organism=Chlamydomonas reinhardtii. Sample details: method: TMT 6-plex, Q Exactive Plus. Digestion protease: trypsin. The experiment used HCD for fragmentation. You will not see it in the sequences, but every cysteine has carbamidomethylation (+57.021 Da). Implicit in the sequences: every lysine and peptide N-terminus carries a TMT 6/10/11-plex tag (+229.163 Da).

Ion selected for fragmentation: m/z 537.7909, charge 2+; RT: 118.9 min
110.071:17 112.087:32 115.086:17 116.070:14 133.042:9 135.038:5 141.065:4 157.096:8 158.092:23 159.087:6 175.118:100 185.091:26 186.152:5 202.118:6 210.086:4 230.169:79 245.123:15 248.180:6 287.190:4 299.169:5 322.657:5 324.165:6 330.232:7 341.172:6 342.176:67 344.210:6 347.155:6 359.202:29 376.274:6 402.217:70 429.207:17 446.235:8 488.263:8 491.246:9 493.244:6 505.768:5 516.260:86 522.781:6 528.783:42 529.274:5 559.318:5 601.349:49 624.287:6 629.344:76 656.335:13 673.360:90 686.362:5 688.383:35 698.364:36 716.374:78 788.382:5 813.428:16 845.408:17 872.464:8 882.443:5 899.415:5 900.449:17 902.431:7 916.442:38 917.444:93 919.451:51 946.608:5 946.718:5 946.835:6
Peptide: GDNLSPSR
Confidence: secure
Close rivals: none
Mods: only the fixed ones | Formula: C41[13C]4H76N13[15N]O16 | Calculated mass: 1073.5668 Da | Precursor mass error: +0.4 ppm | Intensity explained: 72% | Protein match: Cyclic nucleotide-binding domain-containing protein (CHLRE_02g093850v5, A0A2K3E1G8) | Measured neutral mass: 1073.567 Da | Residues whose order the peaks leave open: none
Peak annotations:
112.087 imm. R-NH3
157.096 SP-CO internal
158.092 y1-NH3
175.118 y1
185.091 SP internal
230.169 whole tag
245.123 y2-NH3
287.190 b1
342.176 y3-NH3
359.202 y3
402.217 b2
429.207 y4-NH3
446.235 y4
488.263 a3
516.260 b3
528.783 parent-H2O++
529.274 parent-NH3++
559.318 y5
601.349 a4
629.344 b4
656.335 y6-NH3
673.360 y6
688.383 a5
698.364 b5-H2O
716.374 b5
788.382 y7
813.428 b6
872.464 a7
882.443 b7-H2O
900.449 b7